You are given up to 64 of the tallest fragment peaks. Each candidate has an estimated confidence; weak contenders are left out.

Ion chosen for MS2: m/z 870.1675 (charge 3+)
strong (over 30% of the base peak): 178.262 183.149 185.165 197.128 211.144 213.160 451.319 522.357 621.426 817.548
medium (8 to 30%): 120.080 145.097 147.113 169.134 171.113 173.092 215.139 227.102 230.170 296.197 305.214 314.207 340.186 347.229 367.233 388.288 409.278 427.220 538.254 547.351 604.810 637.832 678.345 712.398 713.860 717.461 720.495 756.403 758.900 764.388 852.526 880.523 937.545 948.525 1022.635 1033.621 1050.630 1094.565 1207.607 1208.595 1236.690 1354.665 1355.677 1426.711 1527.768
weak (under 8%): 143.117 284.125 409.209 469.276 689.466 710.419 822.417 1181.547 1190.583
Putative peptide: AVNK[+304.2071]YGIGEPLESEPVVAK[+304.2071]
Reliability: near certain
Could also be: n/a
Chemical formula: C106[13C]14H196N24[15N]4O35
Precursor error: +1.4 ppm
Intensity explained: 48%
Bond coverage: 12 of 18
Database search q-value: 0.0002
Protein's organism: Mus musculus
Observed mass: 2607.481 Da
Assigned peaks:
- 451.32: y1
- 522.36: y2
- 621.43: y3
- 720.50: y4
- 817.55: y5
- 409.28: y5^2
- 1033.62: y7
- 171.11: b2
- 717.46: b4
- 880.52: b5
- 937.55: b6
- 469.28: b6^2
- 1050.63: b7
- 1236.69: b9
- 143.12: a2
- 689.47: a4
- 852.53: a5
- 1022.64: a7
- 284.13: internal-GEP
- 296.20: internal-PVV
- 340.19: internal-EPL
- 367.23: internal-PVVA
- 427.22: internal-PLES
- 710.42: internal-NK[+304.2071]Y
- 305.21: tag ion

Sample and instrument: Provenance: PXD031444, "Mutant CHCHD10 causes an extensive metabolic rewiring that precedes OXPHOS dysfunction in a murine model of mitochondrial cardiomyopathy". The sample was sourced from Mus musculus. Sample details: material: heart. Digested with trypsin. Measured on Orbitrap Fusion Lumos (HCD).